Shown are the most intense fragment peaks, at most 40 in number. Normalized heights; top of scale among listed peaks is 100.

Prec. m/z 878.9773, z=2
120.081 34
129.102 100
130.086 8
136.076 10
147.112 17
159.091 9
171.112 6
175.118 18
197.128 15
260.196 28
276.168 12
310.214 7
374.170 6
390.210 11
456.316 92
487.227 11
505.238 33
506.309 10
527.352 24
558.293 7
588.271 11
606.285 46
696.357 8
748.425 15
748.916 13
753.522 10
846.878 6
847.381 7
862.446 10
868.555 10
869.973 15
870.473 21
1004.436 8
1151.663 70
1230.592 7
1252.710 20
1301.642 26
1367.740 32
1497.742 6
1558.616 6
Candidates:
* GGFKDTPADDLLAPVLK, 99%
Share of listed intensity explained: 86% | Protein: acetyl-CoA C-acyltransferase (AXG93_4085s1170, A0A176WKD8) | Location: 132-148 | Species: Marchantia polymorpha
Interpreted peaks: imm(F) at 120.081; y1-H2O at 129.102; y1-NH3 at 130.086; y1 at 147.112; PV internal at 197.128; y2 at 260.196; FK internal at 276.168; PVL internal at 310.214; b4 at 390.210; y4 at 456.316; b5-H2O at 487.227; b5 at 505.238; y5 at 527.352; b6-H2O at 588.271; b6 at 606.285; y14^2 at 748.425; y7 at 753.522; y8 at 868.555; p-H2O^2 at 869.973; p-NH3^2 at 870.473; b10 at 1004.436; y11 at 1151.663; b12 at 1230.592; y12 at 1252.710; b13 at 1301.642; y13 at 1367.740; b15 at 1497.742

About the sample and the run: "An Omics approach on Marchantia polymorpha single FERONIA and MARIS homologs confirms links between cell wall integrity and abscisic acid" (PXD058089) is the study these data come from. Sample: Marchantia polymorpha. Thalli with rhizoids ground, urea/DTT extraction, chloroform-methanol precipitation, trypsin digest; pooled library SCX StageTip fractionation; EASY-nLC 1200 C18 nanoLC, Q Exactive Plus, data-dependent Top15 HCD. Sample conditions: run type: fraction series; material: thallus with rhizoids; pooled conditions: Tak-1, Tak-2, Mpfer-1, Mpmri-1; extract: strong cation exchange fractionation; fraction: SCX fraction 8. The enzyme used for digestion was trypsin. Mass spectrometer Q Exactive Plus, fragmentation HCD.